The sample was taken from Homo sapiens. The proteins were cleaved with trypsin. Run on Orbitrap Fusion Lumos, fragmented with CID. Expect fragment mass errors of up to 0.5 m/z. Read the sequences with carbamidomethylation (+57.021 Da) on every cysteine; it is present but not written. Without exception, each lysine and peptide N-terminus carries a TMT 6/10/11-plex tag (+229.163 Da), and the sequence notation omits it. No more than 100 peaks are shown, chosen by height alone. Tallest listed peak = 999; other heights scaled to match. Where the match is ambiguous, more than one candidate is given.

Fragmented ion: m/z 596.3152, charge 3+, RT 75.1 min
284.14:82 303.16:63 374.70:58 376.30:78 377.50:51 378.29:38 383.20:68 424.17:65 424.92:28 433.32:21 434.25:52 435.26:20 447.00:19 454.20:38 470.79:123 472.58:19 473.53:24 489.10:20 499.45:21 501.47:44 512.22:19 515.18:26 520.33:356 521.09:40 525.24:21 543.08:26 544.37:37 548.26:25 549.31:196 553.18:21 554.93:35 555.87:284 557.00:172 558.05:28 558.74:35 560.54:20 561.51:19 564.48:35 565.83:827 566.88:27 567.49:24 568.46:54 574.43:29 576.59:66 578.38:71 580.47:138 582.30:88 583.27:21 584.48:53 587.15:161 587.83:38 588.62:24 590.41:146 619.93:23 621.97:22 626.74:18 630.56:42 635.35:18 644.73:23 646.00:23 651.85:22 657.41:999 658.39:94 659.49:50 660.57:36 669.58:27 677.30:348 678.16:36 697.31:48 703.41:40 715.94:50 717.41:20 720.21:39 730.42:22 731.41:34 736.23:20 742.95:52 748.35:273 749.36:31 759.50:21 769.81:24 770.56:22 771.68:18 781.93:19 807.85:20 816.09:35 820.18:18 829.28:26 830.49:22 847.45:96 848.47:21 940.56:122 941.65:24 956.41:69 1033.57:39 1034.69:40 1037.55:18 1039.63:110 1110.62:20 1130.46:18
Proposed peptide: VTGGIPGEVAQDMQR (near certain)
Mods: only the fixed ones
Chemical formula: C72[13C]4H128N21[15N]O25S
Calculated mass: 1785.9246 Da
Precursor mass error: -0.5 ppm
Share of listed intensity explained: 60%
Source protein: Arf-GAP with SH3 domain, ANK repeat and PH domain-containing protein 3 (ASAP3, Q8TDY4)
Residues: 170-184
Residues whose order the peaks leave open: V1-G4, G7-E8, Q14-R15
Fragment ions: 303.16 -> y2 | 424.17 -> y7^2+ | 434.25 -> y3 | 435.26 -> y3 M+1 | 470.79 -> b8^2+ | 520.33 -> b9^2+ | 544.37 -> b4 | 549.31 -> y4 | 555.87 -> b10^2+ | 565.83 -> y10^2+ | 590.41 -> parent-H2O^3+ | 657.41 -> b5 | 658.39 -> b5 M+1 | 677.30 -> y5 | 678.16 -> y5 M+1 | 748.35 -> y6 | 749.36 -> y6 M+1 | 847.45 -> y7 | 848.47 -> y7 M+1 | 940.56 -> b8 | 941.65 -> b8 M+1 | 1033.57 -> y9 | 1039.63 -> b9 | 1110.62 -> b10